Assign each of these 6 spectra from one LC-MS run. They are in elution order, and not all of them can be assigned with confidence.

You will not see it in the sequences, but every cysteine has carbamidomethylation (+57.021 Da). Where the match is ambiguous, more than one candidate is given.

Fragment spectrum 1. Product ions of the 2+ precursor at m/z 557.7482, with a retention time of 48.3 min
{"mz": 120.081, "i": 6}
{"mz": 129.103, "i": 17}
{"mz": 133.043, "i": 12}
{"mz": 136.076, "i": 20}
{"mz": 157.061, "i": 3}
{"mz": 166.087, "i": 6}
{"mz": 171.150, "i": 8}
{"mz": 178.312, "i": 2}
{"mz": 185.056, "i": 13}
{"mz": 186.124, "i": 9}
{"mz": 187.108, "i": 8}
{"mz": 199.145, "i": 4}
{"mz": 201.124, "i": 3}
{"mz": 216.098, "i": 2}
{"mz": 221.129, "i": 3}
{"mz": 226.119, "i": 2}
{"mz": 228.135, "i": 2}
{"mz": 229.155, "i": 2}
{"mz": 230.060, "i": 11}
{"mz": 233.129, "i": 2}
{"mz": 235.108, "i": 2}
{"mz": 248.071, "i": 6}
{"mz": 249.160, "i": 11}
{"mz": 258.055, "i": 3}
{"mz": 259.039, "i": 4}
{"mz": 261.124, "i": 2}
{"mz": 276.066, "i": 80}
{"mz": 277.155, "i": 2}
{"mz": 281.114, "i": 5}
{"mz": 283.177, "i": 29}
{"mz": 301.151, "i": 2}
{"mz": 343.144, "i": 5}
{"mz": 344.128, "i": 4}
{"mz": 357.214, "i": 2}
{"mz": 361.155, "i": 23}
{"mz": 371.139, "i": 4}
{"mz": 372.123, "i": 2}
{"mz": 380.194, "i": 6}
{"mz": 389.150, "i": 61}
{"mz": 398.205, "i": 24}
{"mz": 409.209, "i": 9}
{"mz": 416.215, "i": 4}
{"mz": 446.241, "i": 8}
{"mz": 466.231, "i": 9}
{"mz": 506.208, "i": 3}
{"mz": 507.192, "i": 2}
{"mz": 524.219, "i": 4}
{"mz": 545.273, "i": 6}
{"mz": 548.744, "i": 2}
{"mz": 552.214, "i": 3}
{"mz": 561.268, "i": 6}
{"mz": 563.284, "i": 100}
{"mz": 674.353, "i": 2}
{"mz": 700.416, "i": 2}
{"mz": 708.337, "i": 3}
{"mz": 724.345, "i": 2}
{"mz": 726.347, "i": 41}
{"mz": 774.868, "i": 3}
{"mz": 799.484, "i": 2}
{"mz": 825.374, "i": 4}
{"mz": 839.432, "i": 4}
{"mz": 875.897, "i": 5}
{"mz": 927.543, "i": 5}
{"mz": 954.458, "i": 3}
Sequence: CDIYPGKDF
Match confidence: confident, 99%
Could also be: none found
Share of listed intensity explained: 78% | Cleavage: one end was not made by the enzyme | Residues whose order the peaks leave open: none
Assigned peaks:
120.081: F immonium
133.043: a1
136.076: Y immonium
166.087: y1
186.124: GK internal
233.129: YP-CO internal
248.071: a2
249.160: IY-CO internal
258.055: b2-H2O
261.124: YP internal
276.066: b2
277.155: IY internal
281.114: y2
283.177: PGK internal
301.151: GKD internal
361.155: a3
371.139: b3-H2O
389.150: b3
398.205: PGKD internal
409.209: y3
446.241: YPGK internal
466.231: y4
524.219: a4
545.273: y5-H2O
548.744: precursor-H2O^2+
552.214: b4
563.284: y5
708.337: y6-H2O
726.347: y6
839.432: y7
954.458: y8

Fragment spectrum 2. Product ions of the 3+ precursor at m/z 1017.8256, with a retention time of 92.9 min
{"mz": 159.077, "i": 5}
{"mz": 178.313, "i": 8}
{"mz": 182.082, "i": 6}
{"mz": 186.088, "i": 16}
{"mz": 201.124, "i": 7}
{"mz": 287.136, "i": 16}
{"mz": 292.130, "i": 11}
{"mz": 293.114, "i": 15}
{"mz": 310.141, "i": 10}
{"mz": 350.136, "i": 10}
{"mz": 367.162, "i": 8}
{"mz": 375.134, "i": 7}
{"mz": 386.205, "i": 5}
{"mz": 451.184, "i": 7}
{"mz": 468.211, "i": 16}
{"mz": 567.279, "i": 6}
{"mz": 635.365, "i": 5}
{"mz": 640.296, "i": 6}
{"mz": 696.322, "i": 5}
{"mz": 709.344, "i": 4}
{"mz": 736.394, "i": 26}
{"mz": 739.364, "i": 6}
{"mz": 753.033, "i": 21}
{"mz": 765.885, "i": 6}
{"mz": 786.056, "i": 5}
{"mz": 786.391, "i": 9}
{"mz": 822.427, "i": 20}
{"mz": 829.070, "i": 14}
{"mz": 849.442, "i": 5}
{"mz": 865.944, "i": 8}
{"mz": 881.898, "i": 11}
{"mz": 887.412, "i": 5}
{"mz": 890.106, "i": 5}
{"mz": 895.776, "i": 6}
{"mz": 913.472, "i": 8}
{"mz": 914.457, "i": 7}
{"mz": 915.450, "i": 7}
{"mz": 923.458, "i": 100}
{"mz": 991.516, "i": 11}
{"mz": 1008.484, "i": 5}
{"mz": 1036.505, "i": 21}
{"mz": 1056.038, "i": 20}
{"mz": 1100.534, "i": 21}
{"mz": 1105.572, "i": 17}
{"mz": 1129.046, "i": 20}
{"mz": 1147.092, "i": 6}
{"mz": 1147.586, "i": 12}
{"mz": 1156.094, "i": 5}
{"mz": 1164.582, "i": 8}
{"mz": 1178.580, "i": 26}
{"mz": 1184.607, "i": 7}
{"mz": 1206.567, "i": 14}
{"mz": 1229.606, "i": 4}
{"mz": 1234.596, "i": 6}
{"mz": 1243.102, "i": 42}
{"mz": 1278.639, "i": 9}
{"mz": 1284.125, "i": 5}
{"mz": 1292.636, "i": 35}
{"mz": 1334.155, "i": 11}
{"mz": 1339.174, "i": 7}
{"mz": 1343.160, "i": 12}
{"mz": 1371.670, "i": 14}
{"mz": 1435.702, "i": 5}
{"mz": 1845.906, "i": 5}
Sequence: CVDPRHRQGPVN[+0.9840]LLSDPEQGVEVTGQY
Match confidence: fairly confident, 90%
Could also be: CVDPRHRQ[+0.9840]GPVNLLSDPEQGVEVTGQY - doubtful, 10%
Share of listed intensity explained: 69% | Residues whose order the peaks leave open: C1-D3, P4-N12, P17-E18
Assigned peaks, taking the likeliest candidate:
159.077: TG internal
182.082: y1
186.088: QG internal
201.124: LS internal
287.136: TGQ internal
292.130: y2-H2O
293.114: y2-NH3
310.141: y2
350.136: y3-NH3
367.162: y3
375.134: b3
386.205: VTGQ internal
451.184: y4-NH3
468.211: y4
567.279: y5
640.296: PEQGVE internal
696.322: y6
709.344: b12^2+
765.885: b13^2+
822.427: b14^2+
865.944: b15^2+
914.457: b16-H2O^2+
923.458: b16^2+
1036.505: b18^2+
1100.534: b19^2+
1129.046: b20^2+
1178.580: b21^2+
1206.567: y11
1234.596: b22-NH3^2+
1243.102: b22^2+
1284.125: b23-NH3^2+
1292.636: b23^2+
1334.155: b24-H2O^2+
1339.174: y24^2+
1343.160: b24^2+
1371.670: b25^2+
1435.702: b26^2+
1845.906: b16

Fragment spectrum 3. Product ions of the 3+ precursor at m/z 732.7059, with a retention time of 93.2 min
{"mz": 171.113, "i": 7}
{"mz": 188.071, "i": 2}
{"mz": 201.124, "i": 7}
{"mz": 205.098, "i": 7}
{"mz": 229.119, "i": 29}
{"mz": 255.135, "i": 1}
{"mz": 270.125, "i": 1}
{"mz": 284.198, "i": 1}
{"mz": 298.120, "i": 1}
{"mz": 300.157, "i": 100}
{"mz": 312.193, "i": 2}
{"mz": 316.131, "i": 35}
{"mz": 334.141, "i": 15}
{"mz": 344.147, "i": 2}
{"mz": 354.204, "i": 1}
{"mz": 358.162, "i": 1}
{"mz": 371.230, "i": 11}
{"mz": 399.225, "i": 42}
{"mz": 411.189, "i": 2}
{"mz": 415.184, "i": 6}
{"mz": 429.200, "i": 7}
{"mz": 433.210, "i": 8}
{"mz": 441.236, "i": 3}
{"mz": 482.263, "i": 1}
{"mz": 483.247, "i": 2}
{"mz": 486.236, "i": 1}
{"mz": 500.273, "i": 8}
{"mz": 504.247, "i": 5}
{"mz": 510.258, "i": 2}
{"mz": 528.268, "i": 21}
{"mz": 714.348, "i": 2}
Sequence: not identified

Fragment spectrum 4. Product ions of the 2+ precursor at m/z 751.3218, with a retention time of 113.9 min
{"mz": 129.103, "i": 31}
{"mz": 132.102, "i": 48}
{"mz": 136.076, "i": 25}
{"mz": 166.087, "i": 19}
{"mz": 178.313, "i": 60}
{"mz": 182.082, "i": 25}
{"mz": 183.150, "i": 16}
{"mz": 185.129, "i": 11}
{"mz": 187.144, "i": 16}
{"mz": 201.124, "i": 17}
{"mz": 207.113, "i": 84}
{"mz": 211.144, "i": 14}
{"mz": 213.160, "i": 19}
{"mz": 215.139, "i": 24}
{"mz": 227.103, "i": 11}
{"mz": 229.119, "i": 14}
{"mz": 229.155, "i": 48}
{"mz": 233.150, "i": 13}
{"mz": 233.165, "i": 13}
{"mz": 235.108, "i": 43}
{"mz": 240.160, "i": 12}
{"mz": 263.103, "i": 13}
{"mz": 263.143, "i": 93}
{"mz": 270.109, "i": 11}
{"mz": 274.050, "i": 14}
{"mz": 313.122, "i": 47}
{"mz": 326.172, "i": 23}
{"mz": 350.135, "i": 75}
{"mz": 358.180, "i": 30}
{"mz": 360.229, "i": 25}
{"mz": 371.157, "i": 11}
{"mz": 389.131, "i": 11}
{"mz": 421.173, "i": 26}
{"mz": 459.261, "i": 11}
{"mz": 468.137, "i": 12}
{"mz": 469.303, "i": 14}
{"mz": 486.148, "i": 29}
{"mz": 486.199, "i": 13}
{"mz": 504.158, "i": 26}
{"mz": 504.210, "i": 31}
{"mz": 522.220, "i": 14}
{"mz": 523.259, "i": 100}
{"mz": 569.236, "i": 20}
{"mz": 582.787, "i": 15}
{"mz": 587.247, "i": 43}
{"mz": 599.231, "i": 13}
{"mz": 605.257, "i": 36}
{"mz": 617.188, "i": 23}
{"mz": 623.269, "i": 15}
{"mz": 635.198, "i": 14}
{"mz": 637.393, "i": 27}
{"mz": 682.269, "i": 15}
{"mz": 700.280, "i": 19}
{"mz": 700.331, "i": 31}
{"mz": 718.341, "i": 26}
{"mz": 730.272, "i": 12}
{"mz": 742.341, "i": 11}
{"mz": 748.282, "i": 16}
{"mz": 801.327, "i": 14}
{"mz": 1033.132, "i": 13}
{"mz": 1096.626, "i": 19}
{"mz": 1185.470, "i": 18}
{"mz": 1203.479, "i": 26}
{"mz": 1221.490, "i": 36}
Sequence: SFDATTLDDN[+0.9840]GTML
Match confidence: fairly confident, 90%
Could also be: none found
Share of listed intensity explained: 34% | Residues whose order the peaks leave open: S1-F2, L7-T12
Assigned peaks:
132.102: y1
207.113: a2
235.108: b2
263.143: y2
350.135: b3
389.131: DN[+0.9840]GT internal
421.173: b4
504.210: b5-H2O
522.220: b5
605.257: b6-H2O
623.269: b6
718.341: b7-H2O
748.282: y7-H2O
1221.490: b12-H2O

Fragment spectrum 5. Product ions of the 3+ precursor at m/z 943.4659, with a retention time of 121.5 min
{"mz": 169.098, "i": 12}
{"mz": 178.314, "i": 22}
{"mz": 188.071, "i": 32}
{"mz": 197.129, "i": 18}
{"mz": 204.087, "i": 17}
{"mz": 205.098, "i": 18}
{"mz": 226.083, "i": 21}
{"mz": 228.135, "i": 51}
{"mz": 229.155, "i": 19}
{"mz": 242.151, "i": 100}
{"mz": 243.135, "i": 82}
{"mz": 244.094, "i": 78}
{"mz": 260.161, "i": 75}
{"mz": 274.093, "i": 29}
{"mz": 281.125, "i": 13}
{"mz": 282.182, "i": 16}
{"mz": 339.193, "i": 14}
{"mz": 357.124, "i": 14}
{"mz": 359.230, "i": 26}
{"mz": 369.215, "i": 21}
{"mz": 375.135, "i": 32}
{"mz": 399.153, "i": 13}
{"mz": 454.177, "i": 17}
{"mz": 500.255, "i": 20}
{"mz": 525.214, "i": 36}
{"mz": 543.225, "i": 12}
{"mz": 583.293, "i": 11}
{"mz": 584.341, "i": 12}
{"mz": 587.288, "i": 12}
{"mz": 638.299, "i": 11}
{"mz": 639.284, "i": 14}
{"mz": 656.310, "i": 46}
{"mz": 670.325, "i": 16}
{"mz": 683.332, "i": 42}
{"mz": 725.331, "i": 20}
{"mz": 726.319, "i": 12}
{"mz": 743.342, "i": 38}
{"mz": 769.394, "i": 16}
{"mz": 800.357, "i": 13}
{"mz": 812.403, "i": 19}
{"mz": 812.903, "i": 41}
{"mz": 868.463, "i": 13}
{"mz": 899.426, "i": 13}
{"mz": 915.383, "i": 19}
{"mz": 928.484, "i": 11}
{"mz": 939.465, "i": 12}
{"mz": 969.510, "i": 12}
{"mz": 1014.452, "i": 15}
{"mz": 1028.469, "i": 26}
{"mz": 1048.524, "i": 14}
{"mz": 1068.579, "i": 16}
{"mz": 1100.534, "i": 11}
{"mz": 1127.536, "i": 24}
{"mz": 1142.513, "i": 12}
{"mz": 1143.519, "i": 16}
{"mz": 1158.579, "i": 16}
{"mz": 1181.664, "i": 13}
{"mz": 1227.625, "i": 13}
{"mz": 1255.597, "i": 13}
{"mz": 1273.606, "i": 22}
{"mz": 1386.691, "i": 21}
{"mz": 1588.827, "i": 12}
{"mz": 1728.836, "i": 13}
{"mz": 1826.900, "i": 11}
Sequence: ENMPALSPVGM[+15.9949]VTVIDGDKGENAQVQL
Match confidence: fairly confident, 90%
Could also be: none found
Share of listed intensity explained: 62% | Cleavage: one end was not made by the enzyme | Residues whose order the peaks leave open: E1-N2, P4-A5, P8-V9, G10-M11, V12-V14, G17-Q24, Q26-L27
Assigned peaks:
169.098: PA internal
197.129: PV internal
226.083: b2-H2O
228.135: QV internal
242.151: y2-H2O
243.135: y2-NH3
244.094: b2
260.161: y2
282.182: PAL internal
357.124: b3-H2O
359.230: y3
369.215: PALS internal
375.135: b3
454.177: b4-H2O
500.255: PVGM[+15.9949]V internal
525.214: b5-H2O
543.225: b5
638.299: b6-H2O
639.284: b6-NH3
656.310: b6
725.331: b7-H2O
726.319: b7-NH3
743.342: b7
939.465: b9
969.510: y9-NH3
1127.536: b22-NH3^2+
1143.519: b11
1158.579: y11
1227.625: y24^2+
1255.597: y12-H2O
1273.606: y12
1386.691: y13

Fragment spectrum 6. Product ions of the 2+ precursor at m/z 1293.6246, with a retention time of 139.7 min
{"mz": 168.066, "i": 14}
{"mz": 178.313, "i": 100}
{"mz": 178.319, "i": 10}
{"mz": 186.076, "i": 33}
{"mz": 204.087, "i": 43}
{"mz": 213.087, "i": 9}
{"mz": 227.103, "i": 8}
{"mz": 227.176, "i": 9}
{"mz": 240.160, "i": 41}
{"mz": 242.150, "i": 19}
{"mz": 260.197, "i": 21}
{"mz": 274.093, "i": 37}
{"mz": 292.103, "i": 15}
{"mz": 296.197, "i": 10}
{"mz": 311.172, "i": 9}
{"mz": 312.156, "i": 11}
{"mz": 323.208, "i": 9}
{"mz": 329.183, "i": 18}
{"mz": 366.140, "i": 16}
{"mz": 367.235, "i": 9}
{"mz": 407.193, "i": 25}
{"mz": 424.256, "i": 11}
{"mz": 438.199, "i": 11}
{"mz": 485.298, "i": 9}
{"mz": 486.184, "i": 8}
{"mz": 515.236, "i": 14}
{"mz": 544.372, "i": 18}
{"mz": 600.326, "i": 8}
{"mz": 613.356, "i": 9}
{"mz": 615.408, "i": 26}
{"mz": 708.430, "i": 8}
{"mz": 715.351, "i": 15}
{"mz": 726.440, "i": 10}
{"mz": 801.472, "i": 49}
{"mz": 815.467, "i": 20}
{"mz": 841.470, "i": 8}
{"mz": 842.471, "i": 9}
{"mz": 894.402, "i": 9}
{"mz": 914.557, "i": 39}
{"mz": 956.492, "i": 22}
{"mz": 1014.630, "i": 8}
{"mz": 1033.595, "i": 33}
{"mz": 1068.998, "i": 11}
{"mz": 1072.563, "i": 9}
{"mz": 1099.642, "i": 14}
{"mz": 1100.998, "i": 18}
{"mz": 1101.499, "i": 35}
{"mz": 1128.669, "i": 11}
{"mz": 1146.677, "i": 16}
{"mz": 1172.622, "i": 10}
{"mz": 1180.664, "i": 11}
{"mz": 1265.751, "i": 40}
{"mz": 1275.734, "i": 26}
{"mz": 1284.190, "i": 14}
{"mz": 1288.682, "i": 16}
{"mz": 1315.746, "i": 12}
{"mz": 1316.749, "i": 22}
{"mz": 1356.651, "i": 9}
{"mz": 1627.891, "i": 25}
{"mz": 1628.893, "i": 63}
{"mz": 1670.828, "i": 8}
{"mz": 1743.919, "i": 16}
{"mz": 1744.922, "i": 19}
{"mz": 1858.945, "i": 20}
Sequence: LISAPAGPDGVTSPM[+15.9949]REVDFDTFF isolated at M+1
Match confidence: tentative, 55%
Could also be: none found
Assigned peaks:
227.176: b2
296.197: b3-H2O
367.235: b4-H2O
1068.998: y20-CH4SO^2+
1100.998: y20^2+
1101.499: y20^2+ isotope

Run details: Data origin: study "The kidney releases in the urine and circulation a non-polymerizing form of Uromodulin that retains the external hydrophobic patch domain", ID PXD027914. The sample originates from Homo sapiens. The study asks whether a non-polymerizing form of uromodulin that keeps the external hydrophobic patch (THP+EHP) exists in urine and serum. Uromodulin was immunoprecipitated from human urine (after removing polymerizing THP) or from serum and digested with trypsin or chymotrypsin to map its C terminus by LC-MS/MS with different fragmentation modes. Recorded for this sample: method: Orbitrap Fusion Lumos, chymotrypsin digest, EThcD. Enzymatic digestion was performed using chymotrypsin. Fragmentation method: HCD.